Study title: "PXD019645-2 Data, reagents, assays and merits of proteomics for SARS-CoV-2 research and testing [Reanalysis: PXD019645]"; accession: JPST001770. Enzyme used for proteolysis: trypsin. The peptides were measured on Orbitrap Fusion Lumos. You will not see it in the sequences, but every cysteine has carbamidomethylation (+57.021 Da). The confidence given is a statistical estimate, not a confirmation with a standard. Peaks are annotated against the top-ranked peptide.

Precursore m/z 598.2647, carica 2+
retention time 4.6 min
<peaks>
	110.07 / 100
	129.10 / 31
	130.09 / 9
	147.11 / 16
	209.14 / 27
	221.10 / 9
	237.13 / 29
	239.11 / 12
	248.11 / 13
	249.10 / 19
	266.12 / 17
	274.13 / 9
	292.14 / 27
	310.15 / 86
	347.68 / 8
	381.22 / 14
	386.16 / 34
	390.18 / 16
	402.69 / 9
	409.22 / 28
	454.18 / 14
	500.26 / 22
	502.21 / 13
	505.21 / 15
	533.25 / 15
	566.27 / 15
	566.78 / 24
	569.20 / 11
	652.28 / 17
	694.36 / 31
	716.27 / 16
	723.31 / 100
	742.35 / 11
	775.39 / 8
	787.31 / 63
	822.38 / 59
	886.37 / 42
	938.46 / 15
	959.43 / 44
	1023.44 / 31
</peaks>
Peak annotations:
ion	m/z
y1 +K	147.11
y3 +CM[Oxidation]	454.18
y4 +D	569.20
y5 +F	716.27
y6 +A	787.31
y7 +V	886.37
y8 +H	1023.44
b3 +ATH	310.15
b4 +V	409.22
b7 +AFD	742.35
y1-H2O	129.10
y1-NH3	130.09
y3-CH4SO	390.18
y4-CH4SO	505.21
y5-CH4SO	652.28
y6-CH4SO	723.31
y7-CH4SO	822.38
b3-H2O	292.14
a4	381.22
internal-HV-CO	209.14
internal-TH-H2O	221.10
internal-HV	237.13
internal-TH	239.11
immonium H	110.07
Ranked matches:
- ATHVAFDCM[Oxidation]K	secure, 99%
PTMs: oxidation on M9
Monoisotopic mass: 1194.5162 Da
Precursor error: -1.1 ppm
Cleavages seen: 7 of 9
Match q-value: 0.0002
Order taken from the database: A1-T2, C8-M9